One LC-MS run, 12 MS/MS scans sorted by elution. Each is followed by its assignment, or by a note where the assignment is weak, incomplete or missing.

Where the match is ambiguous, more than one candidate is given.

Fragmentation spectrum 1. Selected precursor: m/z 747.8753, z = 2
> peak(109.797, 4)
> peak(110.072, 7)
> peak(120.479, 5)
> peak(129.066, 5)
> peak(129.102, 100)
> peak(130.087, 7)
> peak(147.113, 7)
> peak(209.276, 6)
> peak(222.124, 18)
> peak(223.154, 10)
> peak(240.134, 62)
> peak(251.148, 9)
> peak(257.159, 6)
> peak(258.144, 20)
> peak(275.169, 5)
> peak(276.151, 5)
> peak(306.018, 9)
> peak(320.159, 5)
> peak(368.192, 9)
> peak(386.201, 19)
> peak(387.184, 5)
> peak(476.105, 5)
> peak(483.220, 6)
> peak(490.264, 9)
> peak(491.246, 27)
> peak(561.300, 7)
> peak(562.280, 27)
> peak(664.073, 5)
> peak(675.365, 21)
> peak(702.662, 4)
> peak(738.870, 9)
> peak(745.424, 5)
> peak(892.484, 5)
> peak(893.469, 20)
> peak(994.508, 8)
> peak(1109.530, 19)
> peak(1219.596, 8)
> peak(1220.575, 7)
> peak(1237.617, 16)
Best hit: EKQDTFALASQ(deam)QK [0.85]; else EKQDTFALASQQ(deam)K [0.10]
These differ only in where the modification sits.
PTMs: deamidation on Q11
Protein's organism: Homo sapiens
Ion assignments for the first candidate: y1-H2O = 129.10, b2-H2O = 240.13, y4 = 491.25, y5 = 562.28, y6 = 675.37, b2 = 258.14, y8 = 893.47, y10 = 1109.53, b3 = 386.20, y11 = 1237.62, p-H2O^2+ = 738.87, b3-H2O = 368.19, y9 = 994.51, y11-H2O = 1219.60, b11 = 1220.58, y1-NH3 = 130.09, y1 = 147.11, y2-H2O = 257.16, b4-H2O = 483.22, int TFA = 320.16, y2 = 275.17, y3-NH3 = 387.18

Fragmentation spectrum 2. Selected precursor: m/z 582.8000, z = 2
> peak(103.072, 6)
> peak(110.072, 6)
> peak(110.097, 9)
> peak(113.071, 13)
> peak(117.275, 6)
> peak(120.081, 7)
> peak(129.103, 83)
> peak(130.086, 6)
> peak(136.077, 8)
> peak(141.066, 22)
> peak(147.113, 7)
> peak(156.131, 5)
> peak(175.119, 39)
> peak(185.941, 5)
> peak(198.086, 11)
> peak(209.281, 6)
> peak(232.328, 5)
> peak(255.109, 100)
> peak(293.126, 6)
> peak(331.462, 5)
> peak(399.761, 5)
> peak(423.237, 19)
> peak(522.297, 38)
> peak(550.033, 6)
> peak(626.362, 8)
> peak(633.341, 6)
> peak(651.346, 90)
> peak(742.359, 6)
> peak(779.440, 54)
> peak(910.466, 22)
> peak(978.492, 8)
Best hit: (+26)-GGNMKEVFTR [0.90]
PTMs: an acetaldehyde adduct on the N-terminus
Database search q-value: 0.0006
Protein's organism: Homo sapiens
Ion assignments: b3 = 255.11, y5 = 651.35, y6 = 779.44, y1 = 175.12, b2 = 141.07, y3 = 423.24, a2 = 113.07, F immonium = 120.08, y5-H2O = 633.34, b7 = 742.36

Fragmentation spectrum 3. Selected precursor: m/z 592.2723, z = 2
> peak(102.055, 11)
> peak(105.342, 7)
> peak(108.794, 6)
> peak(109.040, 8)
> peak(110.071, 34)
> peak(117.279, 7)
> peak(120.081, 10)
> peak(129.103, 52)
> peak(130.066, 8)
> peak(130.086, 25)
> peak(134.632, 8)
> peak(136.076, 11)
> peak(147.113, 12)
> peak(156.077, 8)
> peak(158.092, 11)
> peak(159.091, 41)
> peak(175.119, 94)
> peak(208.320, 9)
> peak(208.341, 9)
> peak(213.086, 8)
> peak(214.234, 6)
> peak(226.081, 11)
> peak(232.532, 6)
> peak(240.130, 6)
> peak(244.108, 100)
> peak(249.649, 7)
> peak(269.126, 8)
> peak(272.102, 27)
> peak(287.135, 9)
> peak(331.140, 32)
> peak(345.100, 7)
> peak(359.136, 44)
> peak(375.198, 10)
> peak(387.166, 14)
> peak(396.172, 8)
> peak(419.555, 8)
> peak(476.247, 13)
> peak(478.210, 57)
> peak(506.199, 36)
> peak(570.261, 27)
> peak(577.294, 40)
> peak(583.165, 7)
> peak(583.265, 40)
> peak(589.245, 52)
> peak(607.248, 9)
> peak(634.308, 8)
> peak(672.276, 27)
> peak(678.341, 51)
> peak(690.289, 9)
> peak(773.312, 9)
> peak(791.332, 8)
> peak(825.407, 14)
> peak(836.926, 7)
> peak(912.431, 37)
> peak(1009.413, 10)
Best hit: none found

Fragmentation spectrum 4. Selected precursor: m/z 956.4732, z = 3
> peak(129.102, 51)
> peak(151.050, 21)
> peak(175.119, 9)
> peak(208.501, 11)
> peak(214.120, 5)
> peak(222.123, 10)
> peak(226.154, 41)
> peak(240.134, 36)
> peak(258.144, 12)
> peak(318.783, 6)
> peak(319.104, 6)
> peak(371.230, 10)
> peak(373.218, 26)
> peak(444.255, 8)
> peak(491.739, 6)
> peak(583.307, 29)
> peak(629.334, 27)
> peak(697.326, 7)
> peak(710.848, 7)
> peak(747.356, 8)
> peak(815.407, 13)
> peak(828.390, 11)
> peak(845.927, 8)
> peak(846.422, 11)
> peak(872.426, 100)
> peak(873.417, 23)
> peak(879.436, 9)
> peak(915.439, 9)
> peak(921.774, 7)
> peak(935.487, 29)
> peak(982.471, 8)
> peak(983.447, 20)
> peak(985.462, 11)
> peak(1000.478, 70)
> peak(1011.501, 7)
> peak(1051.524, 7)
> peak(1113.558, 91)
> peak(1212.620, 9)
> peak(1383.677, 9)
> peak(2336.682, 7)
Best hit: AGIPKEEVKEAYM(ox)GNVLQGGEGQAPTR with a sodium ion in place of a proton (+21.982 Da); the site is not settled [0.40]; else anything else [0.60]
Ion assignments: y9 = 872.43, y11 = 1113.56, y10 = 1000.48, int PK = 226.15, int KE-H2O = 240.13, y6 = 629.33, y3 = 373.22, y10-NH3 = 983.45, y8 = 815.41, int KE = 258.14, b8 = 846.42, b15^2+ = 828.39, y14 = 1383.68, y12 = 1212.62, y1 = 175.12, y4 = 444.26, b7 = 747.36, y10-H2O = 982.47, y19^2+ = 1011.50, y10-H2O^2+ = 491.74, int M(ox)GN = 319.10, y4-NH3^2+ = 214.12

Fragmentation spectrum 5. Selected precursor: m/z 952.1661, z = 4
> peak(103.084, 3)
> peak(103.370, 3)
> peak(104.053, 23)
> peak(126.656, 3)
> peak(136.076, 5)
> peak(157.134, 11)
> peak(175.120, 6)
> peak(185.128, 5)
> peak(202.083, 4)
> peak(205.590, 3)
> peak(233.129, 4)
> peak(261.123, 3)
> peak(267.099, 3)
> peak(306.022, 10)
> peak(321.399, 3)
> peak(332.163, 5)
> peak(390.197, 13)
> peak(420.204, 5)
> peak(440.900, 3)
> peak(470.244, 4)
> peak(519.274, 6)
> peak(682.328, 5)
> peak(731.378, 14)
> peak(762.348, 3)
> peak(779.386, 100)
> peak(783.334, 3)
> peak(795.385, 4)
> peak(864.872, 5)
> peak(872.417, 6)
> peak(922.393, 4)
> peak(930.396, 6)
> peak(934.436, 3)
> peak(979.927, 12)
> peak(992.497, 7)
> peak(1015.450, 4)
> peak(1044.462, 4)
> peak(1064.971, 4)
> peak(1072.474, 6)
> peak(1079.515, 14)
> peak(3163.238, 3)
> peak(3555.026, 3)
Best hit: AIM(ox)MASQSLMC(cam)GHQDVMVAGGM(cam)ESMSNVPYVMNR [0.15]; else AIM(ox)MASQSLMC(cam)GHQDVMVAGGME(cam)SMSNVPYVMNR [0.10]; else AIM(ox)MASQSLMC(cam)GHQDVMVAGGMESM(cam)SNVPYVMNR [0.10]; else anything else [0.65]
These differ only in where the modification sits.
Ion assignments for the first candidate: y6 = 779.39, M immonium = 104.05, y9 = 1079.52, y6^2+ = 390.20, a2 = 157.13, y8 = 992.50, y4 = 519.27, y1 = 175.12, b2 = 185.13, y3 = 420.20, b3 = 332.16, Y immonium = 136.08, y15^2+ = 864.87, y5 = 682.33, int SN = 202.08, y18^2+ = 1015.45, int PY-CO = 233.13, y19^2+ = 1064.97, b5-CH4SO = 470.24, y6-NH3 = 762.35, int PY = 261.12

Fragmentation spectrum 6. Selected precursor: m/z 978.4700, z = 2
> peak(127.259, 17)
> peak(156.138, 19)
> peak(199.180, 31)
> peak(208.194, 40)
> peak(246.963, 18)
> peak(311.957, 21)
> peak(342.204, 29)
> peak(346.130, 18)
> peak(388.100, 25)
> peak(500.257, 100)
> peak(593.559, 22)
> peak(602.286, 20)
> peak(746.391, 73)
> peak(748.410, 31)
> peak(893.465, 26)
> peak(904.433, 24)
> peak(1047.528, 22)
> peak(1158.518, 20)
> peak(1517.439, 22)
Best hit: LLDMELEM(ox)AFFVGPGNR isolated at M+1 [0.90]
PTMs: oxidation on M8
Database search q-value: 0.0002
Protein's organism: Homo sapiens
Ion assignments: y5 = 500.26, y7 = 746.39, a2 = 199.18, b3 = 342.20, y8 = 893.47, b5 = 602.29

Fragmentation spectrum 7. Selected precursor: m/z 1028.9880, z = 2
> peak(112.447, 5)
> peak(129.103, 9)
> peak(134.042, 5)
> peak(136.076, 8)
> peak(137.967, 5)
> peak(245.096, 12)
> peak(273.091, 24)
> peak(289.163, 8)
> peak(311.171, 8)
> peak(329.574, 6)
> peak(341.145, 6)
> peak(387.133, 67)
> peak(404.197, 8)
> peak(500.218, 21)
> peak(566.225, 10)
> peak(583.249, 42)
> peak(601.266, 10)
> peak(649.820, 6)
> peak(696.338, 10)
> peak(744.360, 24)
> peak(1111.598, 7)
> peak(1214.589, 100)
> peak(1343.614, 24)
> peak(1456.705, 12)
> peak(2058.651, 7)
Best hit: (+26)-DMNLTLEPEIMPAATDNR [0.85]; else anything else [0.15]
PTMs: an acetaldehyde adduct on the N-terminus
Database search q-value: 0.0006
Protein's organism: Homo sapiens
Ion assignments: y11 = 1214.59, b3 = 387.13, b5-H2O = 583.25, y12 = 1343.61, b2 = 273.09, y7 = 744.36, b4 = 500.22, a2 = 245.10, y13 = 1456.71, b5 = 601.27, b6-H2O = 696.34, y2 = 289.16, y3 = 404.20

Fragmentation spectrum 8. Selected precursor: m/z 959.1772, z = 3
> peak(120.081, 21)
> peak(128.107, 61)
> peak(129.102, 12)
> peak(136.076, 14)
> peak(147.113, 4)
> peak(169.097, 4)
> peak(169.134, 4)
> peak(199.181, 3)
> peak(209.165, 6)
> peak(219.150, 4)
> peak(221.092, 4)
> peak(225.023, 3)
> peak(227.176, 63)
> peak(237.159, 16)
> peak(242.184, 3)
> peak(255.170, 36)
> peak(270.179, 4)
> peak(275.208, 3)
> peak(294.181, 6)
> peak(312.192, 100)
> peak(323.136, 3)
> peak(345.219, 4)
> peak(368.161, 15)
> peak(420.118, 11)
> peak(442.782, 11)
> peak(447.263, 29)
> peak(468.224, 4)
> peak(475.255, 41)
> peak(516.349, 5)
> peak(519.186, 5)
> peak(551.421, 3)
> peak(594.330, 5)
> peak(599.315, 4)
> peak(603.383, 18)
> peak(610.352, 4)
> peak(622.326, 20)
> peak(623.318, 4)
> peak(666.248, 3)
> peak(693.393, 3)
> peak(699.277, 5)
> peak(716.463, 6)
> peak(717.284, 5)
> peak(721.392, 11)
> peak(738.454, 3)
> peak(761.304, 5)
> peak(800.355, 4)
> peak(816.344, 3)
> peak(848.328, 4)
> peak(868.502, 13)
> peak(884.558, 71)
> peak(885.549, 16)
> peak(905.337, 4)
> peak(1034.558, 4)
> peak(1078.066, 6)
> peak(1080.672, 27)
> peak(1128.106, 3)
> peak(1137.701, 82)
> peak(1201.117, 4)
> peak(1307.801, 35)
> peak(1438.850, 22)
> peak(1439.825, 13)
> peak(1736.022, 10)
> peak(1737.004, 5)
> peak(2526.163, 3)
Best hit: (ac)-IVGYFVSGC(cam)DPSIMGIGPVPAISGALKK [0.90]
PTMs: acetylation on the N-terminus and carbamidomethylation on C9
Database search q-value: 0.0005
Protein's organism: Homo sapiens
Ion assignments: b3 = 312.19, y12 = 1137.70, y9 = 884.56, a2 = 227.18, a1 = 128.11, b4 = 475.26, b2 = 255.17, y14 = 1307.80, a4 = 447.26, y11 = 1080.67, y15 = 1438.85, F immonium = 120.08, b5 = 622.33, y6 = 603.38, b2-H2O = 237.16, int GYF = 368.16, Y immonium = 136.08, y18^2+ = 868.50, y1-H2O = 129.10, b6 = 721.39, int SGC(cam)D = 420.12, y9^2+ = 442.78, y18 = 1736.02, y7 = 716.46, b3-H2O = 294.18, y22^2+ = 1078.07, a5 = 594.33, y5 = 516.35, y1 = 147.11, y21^2+ = 1034.56, int PA = 169.10, int GY = 221.09, int LK = 242.18, y2 = 275.21, a6 = 693.39

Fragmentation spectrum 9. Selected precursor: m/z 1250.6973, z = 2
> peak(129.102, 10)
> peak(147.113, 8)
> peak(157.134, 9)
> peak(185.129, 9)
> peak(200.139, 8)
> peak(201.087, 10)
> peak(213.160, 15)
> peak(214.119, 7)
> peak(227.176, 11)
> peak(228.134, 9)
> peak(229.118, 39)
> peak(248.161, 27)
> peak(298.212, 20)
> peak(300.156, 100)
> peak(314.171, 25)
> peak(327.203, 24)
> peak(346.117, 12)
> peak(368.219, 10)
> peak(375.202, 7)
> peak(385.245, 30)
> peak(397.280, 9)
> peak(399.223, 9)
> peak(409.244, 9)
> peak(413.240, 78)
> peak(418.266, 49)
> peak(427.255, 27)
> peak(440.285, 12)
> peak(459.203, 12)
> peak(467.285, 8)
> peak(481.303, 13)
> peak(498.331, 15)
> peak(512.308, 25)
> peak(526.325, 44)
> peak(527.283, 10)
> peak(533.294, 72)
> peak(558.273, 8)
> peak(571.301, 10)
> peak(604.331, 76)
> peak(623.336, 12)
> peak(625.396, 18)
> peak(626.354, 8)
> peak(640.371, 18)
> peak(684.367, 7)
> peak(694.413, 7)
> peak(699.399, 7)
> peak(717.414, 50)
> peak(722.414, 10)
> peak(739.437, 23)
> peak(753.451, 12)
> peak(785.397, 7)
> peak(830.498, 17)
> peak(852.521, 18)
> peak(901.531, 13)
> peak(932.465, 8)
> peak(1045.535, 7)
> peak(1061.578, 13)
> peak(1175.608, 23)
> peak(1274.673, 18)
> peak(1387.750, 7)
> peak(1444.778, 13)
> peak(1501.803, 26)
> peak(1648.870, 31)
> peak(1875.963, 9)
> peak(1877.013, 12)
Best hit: VEAILVNIFGGIVNC(cam)AIIAN(deam)GITK [0.99]
PTMs: carbamidomethylation on C15 and deamidation on N20
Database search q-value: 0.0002
Protein's organism: Homo sapiens
Ion assignments: b3 = 300.16, b4 = 413.24, y6 = 604.33, y5 = 533.29, y7 = 717.41, y4 = 418.27, b5 = 526.33, b2 = 229.12, y16 = 1648.87, a4 = 385.25, int EAIL = 427.26, y2 = 248.16, y15 = 1501.80, int EAI = 314.17, int LVN = 327.20, b7 = 739.44, y11 = 1175.61, int AIL = 298.21, y12 = 1274.67, b8 = 852.52, b6 = 625.40, y8 = 830.50, a5 = 498.33, int LV = 213.16, y10 = 1061.58, y9 = 901.53, y14 = 1444.78, int NC(cam)AI = 459.20, int NC(cam)A = 346.12, int ILVN = 440.29, int IL = 227.18, b7-NH3 = 722.41, int EA = 201.09, y1-H2O = 129.10, int AILV = 397.28, int NI = 228.13, int AI-CO = 157.13, int AI = 185.13, int NI-CO = 200.14, y1 = 147.11, y13 = 1387.75, y7-H2O = 699.40, int VN = 214.12, int NIF = 375.20

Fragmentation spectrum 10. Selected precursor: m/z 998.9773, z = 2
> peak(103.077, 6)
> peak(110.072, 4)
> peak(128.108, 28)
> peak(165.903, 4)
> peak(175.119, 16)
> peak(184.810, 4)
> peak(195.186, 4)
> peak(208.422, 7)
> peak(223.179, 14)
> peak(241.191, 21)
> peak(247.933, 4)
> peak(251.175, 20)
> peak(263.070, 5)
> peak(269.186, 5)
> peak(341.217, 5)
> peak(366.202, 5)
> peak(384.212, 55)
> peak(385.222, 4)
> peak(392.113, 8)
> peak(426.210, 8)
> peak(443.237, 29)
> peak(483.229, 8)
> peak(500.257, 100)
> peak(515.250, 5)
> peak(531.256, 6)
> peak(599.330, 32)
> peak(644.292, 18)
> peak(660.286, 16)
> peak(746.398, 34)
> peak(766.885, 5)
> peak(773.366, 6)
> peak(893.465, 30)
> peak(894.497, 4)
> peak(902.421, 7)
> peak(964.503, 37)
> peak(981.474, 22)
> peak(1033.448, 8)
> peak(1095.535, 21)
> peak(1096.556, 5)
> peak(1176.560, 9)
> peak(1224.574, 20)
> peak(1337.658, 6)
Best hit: (ac)-LLDM(ox)ELEMAFFVGPGNR [0.90]
PTMs: acetylation on the N-terminus and oxidation on M4
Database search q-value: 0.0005
Protein's organism: Homo sapiens
Ion assignments: y5 = 500.26, b3 = 384.21, y9 = 964.50, y7 = 746.40, y6 = 599.33, y8 = 893.47, y4 = 443.24, a1 = 128.11, y10 = 1095.54, a2 = 241.19, b2-H2O = 251.18, y11 = 1224.57, b5 = 660.29, y1 = 175.12, int DM(ox)E = 392.11, y5-NH3 = 483.23, b8 = 1033.45, y4-NH3 = 426.21, b7 = 902.42, b6 = 773.37, b4 = 531.26, y12 = 1337.66, b2 = 269.19, int DM(ox) = 263.07, b3-H2O = 366.20

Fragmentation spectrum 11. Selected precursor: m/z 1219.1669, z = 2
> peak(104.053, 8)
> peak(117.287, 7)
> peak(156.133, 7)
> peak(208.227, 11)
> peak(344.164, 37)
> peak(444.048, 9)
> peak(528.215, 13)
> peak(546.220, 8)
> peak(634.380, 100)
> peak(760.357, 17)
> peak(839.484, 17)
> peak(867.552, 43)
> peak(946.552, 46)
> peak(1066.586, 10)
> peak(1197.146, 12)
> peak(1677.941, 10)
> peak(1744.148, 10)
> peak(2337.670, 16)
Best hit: (fo)-LAMSDLTPVVDAITDALLAARPR [0.40]; else anything else [0.60]
Ion assignments: y12^2+ = 634.38, y18^2+ = 946.55, y8 = 867.55, b3 = 344.16, y16^2+ = 839.48, b7 = 760.36, b5-H2O = 528.22, y10-NH3 = 1066.59, y16 = 1677.94, b5 = 546.22, M immonium = 104.05

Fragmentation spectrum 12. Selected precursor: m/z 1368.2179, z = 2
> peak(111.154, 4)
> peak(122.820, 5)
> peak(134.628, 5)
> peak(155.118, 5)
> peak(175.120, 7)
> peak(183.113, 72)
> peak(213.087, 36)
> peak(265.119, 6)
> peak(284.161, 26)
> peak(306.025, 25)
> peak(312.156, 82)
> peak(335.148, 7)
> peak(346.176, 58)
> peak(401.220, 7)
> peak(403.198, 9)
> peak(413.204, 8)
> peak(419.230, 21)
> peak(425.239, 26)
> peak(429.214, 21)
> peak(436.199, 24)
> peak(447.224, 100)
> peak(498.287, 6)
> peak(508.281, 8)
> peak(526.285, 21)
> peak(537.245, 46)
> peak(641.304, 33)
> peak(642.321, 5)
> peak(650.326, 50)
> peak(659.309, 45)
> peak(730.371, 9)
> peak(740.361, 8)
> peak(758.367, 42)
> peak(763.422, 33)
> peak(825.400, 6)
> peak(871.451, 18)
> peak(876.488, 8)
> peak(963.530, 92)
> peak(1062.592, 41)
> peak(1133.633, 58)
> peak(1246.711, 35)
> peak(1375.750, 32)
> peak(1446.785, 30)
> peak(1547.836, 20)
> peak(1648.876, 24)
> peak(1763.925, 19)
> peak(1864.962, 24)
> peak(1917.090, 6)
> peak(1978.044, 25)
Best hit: (+26)-VGYTPDVLTDTTAELAVSLLLTTC(cam)R [0.90]
PTMs: an acetaldehyde adduct on the N-terminus and carbamidomethylation on C24
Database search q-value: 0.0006
Protein's organism: Homo sapiens
Ion assignments: b4 = 447.22, y8 = 963.53, int PDV = 312.16, b2 = 183.11, y10 = 1133.63, b3 = 346.18, y5 = 650.33, y4 = 537.25, b6 = 659.31, b7 = 758.37, y9 = 1062.59, int PD = 213.09, y11 = 1246.71, b6-H2O = 641.30, y6 = 763.42, y12 = 1375.75, y13 = 1446.79, int PDVL = 425.24, y18 = 1978.04, y17 = 1864.96, y15 = 1648.88, y3 = 436.20, a4 = 419.23, int PDVLT = 526.29, b4-H2O = 429.21, y14 = 1547.84, y16 = 1763.93, b8 = 871.45, a7 = 730.37, y7 = 876.49, b7-H2O = 740.36, int TPDV = 413.20, y2 = 335.15, y1 = 175.12, int YT = 265.12, a2 = 155.12

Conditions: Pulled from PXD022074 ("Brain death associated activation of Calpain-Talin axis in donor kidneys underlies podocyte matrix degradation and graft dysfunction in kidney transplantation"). Sampled organism(s): Homo sapiens. Digest: trypsin. Instrument: Q Exactive HF.